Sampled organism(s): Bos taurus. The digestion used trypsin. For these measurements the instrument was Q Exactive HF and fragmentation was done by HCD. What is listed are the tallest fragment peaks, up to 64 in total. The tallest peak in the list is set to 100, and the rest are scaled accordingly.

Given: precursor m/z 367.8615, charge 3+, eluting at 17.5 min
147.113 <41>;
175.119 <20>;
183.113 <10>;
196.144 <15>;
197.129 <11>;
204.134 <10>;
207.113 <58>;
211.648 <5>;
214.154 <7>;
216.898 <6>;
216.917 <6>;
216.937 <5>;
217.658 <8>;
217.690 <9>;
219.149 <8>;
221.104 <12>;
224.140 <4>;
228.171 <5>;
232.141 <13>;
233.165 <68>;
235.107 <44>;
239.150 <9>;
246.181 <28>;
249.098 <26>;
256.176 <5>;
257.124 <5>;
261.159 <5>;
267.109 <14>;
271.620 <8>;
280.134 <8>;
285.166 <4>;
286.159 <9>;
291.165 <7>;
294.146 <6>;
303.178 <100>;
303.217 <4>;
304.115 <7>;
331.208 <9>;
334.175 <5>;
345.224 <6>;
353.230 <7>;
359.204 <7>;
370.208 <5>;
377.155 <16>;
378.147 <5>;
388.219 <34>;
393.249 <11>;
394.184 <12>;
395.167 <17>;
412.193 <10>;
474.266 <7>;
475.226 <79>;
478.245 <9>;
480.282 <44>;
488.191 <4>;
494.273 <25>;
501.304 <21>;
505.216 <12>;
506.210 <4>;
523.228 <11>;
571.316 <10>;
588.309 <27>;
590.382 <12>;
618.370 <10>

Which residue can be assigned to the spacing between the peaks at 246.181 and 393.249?
The match is phenylalanine (F): gap 147.068, residue mass 147.068.

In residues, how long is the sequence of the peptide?
A total of 9 residues.

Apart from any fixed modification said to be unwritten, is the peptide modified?
Modifications to report: none.

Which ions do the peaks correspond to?
147.113  y1
197.129  y3(2+)
228.171  y2-H2O
246.181  y2
249.098  b2-H2O
267.109  b2
334.175  internal VSF
377.155  b3-H2O
393.249  y3
394.184  internal HQQ
395.167  b3
480.282  y4
505.216  b4-H2O
523.228  b4

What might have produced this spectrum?
1. EHQQVSFVK (very high, 99%)

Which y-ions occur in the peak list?
y1, y2, y3 and y4.

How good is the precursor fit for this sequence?
Computed m/z 367.8611, giving +1.1 ppm error.

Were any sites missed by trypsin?
No missed cleavages.

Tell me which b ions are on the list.
b2, b3 and b4.